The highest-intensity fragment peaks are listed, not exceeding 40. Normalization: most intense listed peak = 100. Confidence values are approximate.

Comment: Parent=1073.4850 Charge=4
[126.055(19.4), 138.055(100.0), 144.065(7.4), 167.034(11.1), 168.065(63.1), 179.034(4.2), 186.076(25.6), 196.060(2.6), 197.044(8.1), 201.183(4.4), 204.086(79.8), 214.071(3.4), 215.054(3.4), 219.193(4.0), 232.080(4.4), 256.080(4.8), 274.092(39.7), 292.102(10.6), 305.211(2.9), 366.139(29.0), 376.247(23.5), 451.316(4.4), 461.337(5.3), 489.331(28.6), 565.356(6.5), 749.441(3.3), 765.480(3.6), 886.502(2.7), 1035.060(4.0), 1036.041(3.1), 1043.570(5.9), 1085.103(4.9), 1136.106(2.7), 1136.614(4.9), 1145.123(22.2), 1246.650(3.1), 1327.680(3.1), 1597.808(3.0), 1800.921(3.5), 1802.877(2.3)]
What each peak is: y1 +K[+304.2054] 451.316; y2 +N 565.356; y4 +SI 765.480; y11 1597.808; b1 +[+304.2054]-A 376.247; b2 +I 489.331; b4 +PY 749.441; b5 +H 886.502; b7 +SY 1136.614; a2 461.337; ox HexNAc fragment 138.055; ox HexNAc fragment 144.065; ox HexNAc-2H2O 168.065; ox HexNAc-H2O 186.076; ox HexNAc 204.086; ox NeuAc-H2O 274.092; ox NeuAc 292.102; ox HexHexNAc 366.139; Y0²⁺ 1043.570; Y1²⁺ 1145.123; Y2²⁺ 1246.650; Y3²⁺ 1327.680; tag ion 305.211
Proposed sequence: [+304.2054]-AIPYHSYN[+2204.7724]ASINK[+304.2054] (highly likely)
Calculated mass: 4289.9193 Da
Bonds covered: 8 of 12
Source protein: Coagulation factor IX (F9, P00741)
Neutral mass: 4289.911 Da
Residues the ladder does not order: P3-Y4, S6-Y7, N8-A9, S10-I11

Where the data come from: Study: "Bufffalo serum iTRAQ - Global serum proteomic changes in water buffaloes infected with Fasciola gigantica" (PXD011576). Biological source: Bos taurus. Conditions of this sample: material: serum; extract: abundant protein depletion (ProteoMiner), tryptic peptides. The proteins underwent trypsin digestion. Spectra were recorded on LTQ Orbitrap using HCD fragmentation.